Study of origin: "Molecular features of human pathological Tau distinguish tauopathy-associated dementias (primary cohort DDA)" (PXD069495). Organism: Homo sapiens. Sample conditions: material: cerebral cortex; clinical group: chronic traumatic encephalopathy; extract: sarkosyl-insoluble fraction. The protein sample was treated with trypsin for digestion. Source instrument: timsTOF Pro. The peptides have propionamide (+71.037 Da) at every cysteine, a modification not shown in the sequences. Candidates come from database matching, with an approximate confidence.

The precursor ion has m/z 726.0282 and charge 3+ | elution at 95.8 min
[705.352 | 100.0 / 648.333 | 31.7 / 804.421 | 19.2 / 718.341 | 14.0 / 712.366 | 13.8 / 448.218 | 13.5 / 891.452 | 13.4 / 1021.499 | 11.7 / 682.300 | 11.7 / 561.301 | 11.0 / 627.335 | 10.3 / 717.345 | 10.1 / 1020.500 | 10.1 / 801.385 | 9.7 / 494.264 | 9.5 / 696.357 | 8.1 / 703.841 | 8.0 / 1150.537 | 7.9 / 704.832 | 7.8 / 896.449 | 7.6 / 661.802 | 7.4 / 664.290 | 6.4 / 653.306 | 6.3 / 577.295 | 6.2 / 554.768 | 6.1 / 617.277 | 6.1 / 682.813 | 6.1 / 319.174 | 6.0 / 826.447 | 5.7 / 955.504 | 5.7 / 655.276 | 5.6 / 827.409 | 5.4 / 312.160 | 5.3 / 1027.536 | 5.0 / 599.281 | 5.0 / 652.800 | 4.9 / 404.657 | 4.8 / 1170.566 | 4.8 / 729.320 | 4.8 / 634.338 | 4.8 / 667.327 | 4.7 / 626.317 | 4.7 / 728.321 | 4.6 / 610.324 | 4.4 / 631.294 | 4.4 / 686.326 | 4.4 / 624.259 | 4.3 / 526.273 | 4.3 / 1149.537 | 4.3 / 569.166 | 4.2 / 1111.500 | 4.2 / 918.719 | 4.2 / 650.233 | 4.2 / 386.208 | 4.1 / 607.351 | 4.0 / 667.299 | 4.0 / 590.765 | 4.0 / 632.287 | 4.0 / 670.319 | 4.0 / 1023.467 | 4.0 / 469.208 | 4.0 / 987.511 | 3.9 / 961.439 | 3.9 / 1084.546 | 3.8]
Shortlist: {"TTPVDLCLLEESVGSLEGSR": "very high"}
Elemental formula: C91H154N24O35S
Monoisotopic mass: 2175.0729 Da
Precursor error: -4.7 ppm
Intensity explained: 48%
Bonds covered: 13 of 19
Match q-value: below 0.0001
Organism: Homo sapiens
Neutral mass: 2175.063 Da
Peaks accounted for:
* 319.174 = y3+ +GSR
* 448.218 = y4+ +E
* 561.301 = y5+ +L
* 648.333 = y6+ +S
* 705.352 = y7+ +G
* 804.421 = y8+ +V
* 891.452 = y9+ +S
* 1020.500 = y10+ +E
* 1149.537 = y11+ +E
* 626.317 = y17+++
* 987.511 = y18++ +P
* 627.335 = b6+
* 801.385 = b7+ +C
* 1027.536 = b9+ +LL
* 896.449 = b8-H2O+
* 1021.499 = y10+ M+1